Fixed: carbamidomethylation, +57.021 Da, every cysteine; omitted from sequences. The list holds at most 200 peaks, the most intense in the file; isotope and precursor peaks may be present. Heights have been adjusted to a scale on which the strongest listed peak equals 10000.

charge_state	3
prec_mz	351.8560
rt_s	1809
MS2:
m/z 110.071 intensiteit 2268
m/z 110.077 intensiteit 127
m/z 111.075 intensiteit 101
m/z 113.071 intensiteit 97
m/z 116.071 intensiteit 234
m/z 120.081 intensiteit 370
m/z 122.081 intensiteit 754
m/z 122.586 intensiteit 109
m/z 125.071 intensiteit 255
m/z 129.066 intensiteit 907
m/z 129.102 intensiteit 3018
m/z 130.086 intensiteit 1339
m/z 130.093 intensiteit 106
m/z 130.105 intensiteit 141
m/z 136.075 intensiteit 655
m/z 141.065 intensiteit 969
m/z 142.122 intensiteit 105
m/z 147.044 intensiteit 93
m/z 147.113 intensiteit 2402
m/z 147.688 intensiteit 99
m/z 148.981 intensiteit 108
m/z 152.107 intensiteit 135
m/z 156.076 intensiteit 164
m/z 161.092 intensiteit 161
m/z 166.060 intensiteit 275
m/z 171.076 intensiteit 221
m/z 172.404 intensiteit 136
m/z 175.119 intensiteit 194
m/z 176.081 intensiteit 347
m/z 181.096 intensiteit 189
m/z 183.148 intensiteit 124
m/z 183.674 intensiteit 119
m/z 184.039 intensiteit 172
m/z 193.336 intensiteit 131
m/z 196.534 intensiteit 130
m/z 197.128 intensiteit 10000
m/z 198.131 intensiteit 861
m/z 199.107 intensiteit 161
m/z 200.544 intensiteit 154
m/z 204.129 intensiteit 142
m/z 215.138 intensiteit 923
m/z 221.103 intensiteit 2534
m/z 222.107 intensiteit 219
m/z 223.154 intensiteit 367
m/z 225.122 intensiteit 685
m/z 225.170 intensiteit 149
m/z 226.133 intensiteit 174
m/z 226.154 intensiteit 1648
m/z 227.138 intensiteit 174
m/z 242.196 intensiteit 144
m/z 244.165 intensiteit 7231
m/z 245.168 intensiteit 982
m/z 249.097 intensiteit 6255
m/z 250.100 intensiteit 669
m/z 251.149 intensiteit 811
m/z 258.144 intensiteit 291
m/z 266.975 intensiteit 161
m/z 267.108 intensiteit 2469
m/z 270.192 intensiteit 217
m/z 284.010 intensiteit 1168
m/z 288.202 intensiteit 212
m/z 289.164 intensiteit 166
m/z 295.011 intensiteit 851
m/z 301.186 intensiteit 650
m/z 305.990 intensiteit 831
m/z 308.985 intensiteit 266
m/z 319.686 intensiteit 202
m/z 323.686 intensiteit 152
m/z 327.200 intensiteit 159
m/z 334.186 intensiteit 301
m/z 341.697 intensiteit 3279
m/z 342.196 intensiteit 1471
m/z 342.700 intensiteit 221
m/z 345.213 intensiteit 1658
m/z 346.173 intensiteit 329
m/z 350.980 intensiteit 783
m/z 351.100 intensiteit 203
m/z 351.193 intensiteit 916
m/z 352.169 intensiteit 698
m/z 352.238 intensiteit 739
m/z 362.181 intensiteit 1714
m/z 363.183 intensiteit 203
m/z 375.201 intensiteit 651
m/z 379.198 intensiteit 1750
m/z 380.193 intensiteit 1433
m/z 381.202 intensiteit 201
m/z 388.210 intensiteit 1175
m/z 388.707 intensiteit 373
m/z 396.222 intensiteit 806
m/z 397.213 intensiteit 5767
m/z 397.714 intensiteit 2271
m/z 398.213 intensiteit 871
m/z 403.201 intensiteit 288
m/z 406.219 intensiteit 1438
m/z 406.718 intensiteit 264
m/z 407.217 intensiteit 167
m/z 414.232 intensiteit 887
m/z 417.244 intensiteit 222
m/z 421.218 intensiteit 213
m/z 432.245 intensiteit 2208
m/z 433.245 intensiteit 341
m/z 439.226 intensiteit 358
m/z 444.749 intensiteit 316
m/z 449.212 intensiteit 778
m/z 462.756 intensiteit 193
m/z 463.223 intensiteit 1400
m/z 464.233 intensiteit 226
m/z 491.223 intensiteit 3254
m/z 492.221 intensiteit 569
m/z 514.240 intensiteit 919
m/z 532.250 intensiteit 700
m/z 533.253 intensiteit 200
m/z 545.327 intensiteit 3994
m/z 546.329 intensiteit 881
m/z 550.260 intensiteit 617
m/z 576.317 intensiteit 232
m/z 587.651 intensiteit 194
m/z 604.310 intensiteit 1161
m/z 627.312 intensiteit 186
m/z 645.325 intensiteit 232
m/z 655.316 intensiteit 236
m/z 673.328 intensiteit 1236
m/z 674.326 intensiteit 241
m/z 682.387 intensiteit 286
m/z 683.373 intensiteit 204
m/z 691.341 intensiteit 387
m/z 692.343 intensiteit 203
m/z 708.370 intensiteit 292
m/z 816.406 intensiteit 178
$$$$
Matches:
#1 ELEHLSTPK [99%]
Calculated monoisotopic mass: 1052.5502 Da | Precursor error: -3.8 ppm | Bonds covered: 8 of 8 | Protein: Snurportin-1 (SNUPN, O95149) | Protein positions: 335-343 | Species: Homo sapiens | Observed mass: 1052.546 Da | Residues whose order the peaks leave open: none
Peak annotations: 110.071 H immonium; 111.075 H immonium isotope; 122.586 y(2)²⁺; 129.102 y(1)-H2O; 130.086 y(1)-NH3; 130.105 y(1)-H2O isotope; 147.113 y(1); 181.096 TP-H2O internal; 199.107 TP internal; 215.138 a(2); 223.154 HL-CO internal; 225.122 b(2)-H2O; 226.154 y(2)-H2O; 227.138 y(2)-NH3; 244.165 y(2); 245.168 y(2) isotope; 249.097 EH-H2O internal; 250.100 EH-H2O internal isotope; 251.149 HL internal; 267.108 EH internal; 327.200 y(3)-H2O; 341.697 y(6)²⁺; 342.196 y(6)²⁺ isotope; 342.700 y(6)²⁺ 2nd isotope; 345.213 y(3); 346.173 b(6)-H2O²⁺; 362.181 LEH-H2O internal; 363.183 LEH-H2O internal isotope; 380.193 LEH internal; 397.213 y(7)-H2O²⁺; 397.714 y(7)-H2O²⁺ isotope; 398.213 y(7)-H2O²⁺ 2nd isotope; 406.219 y(7)²⁺; 406.718 y(7)²⁺ isotope; 407.217 y(7)²⁺ 2nd isotope; 414.232 y(4)-H2O; 432.245 y(4); 433.245 y(4) isotope; 439.226 HLST internal; 462.756 y(8)²⁺; 491.223 b(4)-H2O; 492.221 b(4)-H2O isotope; 545.327 y(5); 546.329 y(5) isotope; 604.310 b(5)-H2O; 682.387 y(6); 691.341 b(6)-H2O; 692.343 b(6)-H2O isotope

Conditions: Taxon: Homo sapiens. Fragmentation mode: HCD.